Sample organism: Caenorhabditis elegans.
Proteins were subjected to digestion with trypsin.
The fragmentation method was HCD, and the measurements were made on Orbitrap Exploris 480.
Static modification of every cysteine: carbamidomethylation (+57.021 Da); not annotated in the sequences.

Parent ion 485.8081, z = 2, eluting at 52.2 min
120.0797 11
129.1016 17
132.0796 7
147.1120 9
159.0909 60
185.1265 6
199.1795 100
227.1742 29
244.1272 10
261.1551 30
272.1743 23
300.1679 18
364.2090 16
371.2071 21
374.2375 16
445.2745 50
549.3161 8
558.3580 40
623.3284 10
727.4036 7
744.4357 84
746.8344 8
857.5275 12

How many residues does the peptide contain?
A total of 8 residues.

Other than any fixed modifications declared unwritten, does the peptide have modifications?
Nope.

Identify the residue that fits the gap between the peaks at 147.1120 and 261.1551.
Difference 114.0431, in line with asparagine (N) (residue mass 114.0429).

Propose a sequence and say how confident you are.
LLWIALNK [99%]

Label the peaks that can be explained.
129.10 = y1-H2O; 147.11 = y1; 159.09 = W immonium; 185.13 = internal IA; 199.18 = a2; 227.17 = b2; 244.13 = y2-NH3; 261.16 = y2; 272.17 = internal LW-CO; 300.17 = internal LW; 364.21 = y6-NH3^2; 371.21 = internal WIA; 374.24 = y3; 445.27 = y4; 558.36 = y5; 727.40 = y6-NH3; 744.44 = y6; 857.53 = y7

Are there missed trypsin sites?
None present.